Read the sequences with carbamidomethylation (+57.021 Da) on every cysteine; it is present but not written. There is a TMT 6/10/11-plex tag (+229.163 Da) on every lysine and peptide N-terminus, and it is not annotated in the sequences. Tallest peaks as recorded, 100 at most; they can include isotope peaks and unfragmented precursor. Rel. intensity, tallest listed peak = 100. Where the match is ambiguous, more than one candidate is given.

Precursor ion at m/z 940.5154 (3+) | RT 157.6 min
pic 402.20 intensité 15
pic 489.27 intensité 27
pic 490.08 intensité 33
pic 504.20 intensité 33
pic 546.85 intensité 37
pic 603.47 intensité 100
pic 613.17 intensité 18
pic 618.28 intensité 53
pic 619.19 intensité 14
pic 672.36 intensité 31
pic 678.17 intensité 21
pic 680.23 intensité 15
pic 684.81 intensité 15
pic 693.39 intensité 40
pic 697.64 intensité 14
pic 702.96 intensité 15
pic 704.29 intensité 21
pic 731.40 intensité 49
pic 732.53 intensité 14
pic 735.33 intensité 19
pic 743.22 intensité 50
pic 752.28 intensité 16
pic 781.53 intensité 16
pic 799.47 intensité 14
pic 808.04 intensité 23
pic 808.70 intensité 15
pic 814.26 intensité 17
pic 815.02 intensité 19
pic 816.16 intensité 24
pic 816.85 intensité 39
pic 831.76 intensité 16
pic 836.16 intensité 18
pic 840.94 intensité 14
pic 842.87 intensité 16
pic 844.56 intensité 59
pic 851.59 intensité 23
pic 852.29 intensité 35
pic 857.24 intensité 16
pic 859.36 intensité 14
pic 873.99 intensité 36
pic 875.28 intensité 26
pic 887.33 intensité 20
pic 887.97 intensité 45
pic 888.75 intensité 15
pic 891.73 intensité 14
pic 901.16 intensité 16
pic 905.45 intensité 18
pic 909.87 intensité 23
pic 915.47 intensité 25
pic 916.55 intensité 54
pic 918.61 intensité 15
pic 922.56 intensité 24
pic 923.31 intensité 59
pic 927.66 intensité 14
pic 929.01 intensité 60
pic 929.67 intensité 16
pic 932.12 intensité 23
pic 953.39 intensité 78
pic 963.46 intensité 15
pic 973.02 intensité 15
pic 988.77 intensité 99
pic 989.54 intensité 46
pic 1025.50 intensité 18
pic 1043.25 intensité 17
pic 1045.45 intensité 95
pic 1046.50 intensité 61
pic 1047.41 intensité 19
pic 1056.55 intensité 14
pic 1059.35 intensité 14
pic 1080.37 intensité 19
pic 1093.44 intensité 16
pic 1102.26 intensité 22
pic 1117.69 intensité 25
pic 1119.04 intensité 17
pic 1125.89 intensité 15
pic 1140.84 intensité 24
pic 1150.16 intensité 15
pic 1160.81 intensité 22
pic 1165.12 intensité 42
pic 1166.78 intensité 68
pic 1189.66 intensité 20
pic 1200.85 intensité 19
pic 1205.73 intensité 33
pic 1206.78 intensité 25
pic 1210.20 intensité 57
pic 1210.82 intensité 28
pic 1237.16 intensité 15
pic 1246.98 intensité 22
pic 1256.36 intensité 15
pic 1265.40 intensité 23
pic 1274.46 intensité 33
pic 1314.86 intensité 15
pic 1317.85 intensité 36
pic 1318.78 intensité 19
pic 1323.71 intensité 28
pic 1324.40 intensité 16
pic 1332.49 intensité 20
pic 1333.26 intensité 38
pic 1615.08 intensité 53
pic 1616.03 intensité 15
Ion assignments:
  402.20 y(3) +QVR
  489.27 y(4) +S
  618.28 y(5) +E
  731.40 y(6) +L
  844.56 y(7) +L
  915.47 y(8) +A
  1117.69 y(10) +AM
  1317.85 y(12) +EA
  1615.08 y(15) +PTV
  490.08 b(7)^2
  546.85 b(8)^2 +N
  1205.73 b(9) +L
  603.47 b(9)^2
  752.28 b(12)^2 +PTV
  816.85 b(13)^2 +E
  852.29 b(14)^2 +A
  887.97 b(15)^2 +A
  953.39 b(16)^2 +M
  988.77 b(17)^2 +A
  1045.45 b(18)^2 +L
  1323.71 b(23)^2
  1200.85 b(21)-H2O^2
  619.19 y(5)+i
  732.53 y(6)+i
  1206.78 b(9)+i
  1318.78 y(12)+i
  1616.03 y(15)+i
Match: VVIHNDANLPTVEAAMALLESQVR
Estimated probability: 0.99
Mods: only the fixed ones | Error: +1.1 ppm | Matched intensity: 38% | Source protein: Phosphopantetheine adenylyltransferase/dephospho-CoA kinase (PAPYR_779, A0ABQ8UV58) | Position in protein: 134-157 | Taxon: Paratrimastix pyriformis | Order not shown by the fragments: V1-A7, P10-V12, Q22-V23

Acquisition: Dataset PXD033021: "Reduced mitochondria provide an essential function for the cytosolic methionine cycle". Biological source: Paratrimastix pyriformis. Sample details: material: cells; tmt channels: differential centrifugation subcellular fractions (LOPIT). Proteolysis was carried out with trypsin. Instrument: Orbitrap Fusion, CID. Expect fragment mass errors of up to 0.5 m/z.